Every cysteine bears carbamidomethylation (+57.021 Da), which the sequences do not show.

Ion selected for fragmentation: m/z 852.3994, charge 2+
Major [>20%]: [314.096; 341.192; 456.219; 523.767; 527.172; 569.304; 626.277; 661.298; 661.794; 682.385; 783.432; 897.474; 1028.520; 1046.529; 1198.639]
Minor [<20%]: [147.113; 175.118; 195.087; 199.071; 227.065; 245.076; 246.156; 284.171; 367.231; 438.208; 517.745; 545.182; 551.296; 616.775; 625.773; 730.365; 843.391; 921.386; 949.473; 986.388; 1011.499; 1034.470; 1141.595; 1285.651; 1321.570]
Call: EDSSSGLMNTLLN(+0.98)GHK
Confidence: 99%
Molecular formula: C69H114N20O28S
Precursor mass error: +0.6 ppm
Share of listed intensity explained: 55%
Bonds covered: 12 of 15
Protein's organism: Homo sapiens
Order not shown by the fragments: E1-D2, S5-G6
Assigned peaks:
147.113 y1+
195.087 internal GH
227.065 b2-H2O+
245.076 b2+
284.171 y2+
314.096 b3-H2O+
341.192 y3+
438.208 y4-H2O+
456.219 y4+
545.182 b6-H2O+
569.304 y5+
682.385 y6+
730.365 y14++
783.432 y7+
843.391 precursor-H2O++
897.474 y8+
1011.499 y9-NH3+
1028.520 y9+
1141.595 y10+
1285.651 y12+

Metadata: The origin of the sample is Homo sapiens. Recorded for this sample: strain: K562; treatment: none (nuclear proteome); extract: nuclear extract, FASP digest; method: label-free, SAX fractionation; fraction: SAX pH 5. The proteins were cleaved with trypsin. The fragments were produced by HCD.